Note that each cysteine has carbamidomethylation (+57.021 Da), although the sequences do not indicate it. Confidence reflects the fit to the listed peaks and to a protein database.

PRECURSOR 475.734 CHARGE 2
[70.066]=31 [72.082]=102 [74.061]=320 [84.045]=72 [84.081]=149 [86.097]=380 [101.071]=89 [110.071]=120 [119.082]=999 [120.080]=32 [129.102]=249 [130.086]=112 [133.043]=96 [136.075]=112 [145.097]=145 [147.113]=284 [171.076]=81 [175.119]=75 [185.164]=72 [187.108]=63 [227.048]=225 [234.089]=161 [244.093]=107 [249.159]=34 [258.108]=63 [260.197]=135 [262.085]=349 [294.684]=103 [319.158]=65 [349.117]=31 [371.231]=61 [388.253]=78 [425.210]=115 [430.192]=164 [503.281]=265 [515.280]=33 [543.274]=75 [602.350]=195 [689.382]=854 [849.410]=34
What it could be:
* TCSVDQIK (confident, 99%)
Modified residues: only the fixed ones
Elemental formula: C38H67N11O15S
Calculated monoisotopic mass: 949.4539 Da
Intensity explained: 66%
Protein match: Tetraspanin (100117457, A0A7M7HIT4)
Location: 178-185
Protein's organism: Nasonia vitripennis
Observed mass: 949.453 Da
Order not shown by the fragments: none
Annotation:
[70.066]=31(?) [72.082]=102(imm V) [74.061]=320(a1) [84.045]=72(imm Q-NH3) [84.081]=149(imm K-NH3) [86.097]=380(imm L/I) [101.071]=89(imm Q) [110.071]=120(?) [119.082]=999(?) [120.080]=32(?) [129.102]=249(y1-H2O) [130.086]=112(y1-NH3) [133.043]=96(imm C(cam)) [136.075]=112(?) [145.097]=145(?) [147.113]=284(y1) [171.076]=81(?) [175.119]=75(?) [185.164]=72(?) [187.108]=63(int(SV)) [227.048]=225(?) [234.089]=161(a2) [244.093]=107(int(DQ)) [249.159]=34(?) [258.108]=63(?) [260.197]=135(y2) [262.085]=349(b2) [294.684]=103(?) [319.158]=65(?) [349.117]=31(b3) [371.231]=61(y3-NH3) [388.253]=78(y3) [425.210]=115(y7(2+)) [430.192]=164(int(SVDQ)) [503.281]=265(y4) [515.280]=33(?) [543.274]=75(?) [602.350]=195(y5) [689.382]=854(y6) [849.410]=34(y7)

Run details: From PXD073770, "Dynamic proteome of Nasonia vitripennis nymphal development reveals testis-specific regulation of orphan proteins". The analysed material came from Nasonia vitripennis. For digestion, trypsin was used. MS used: Q Exactive HF.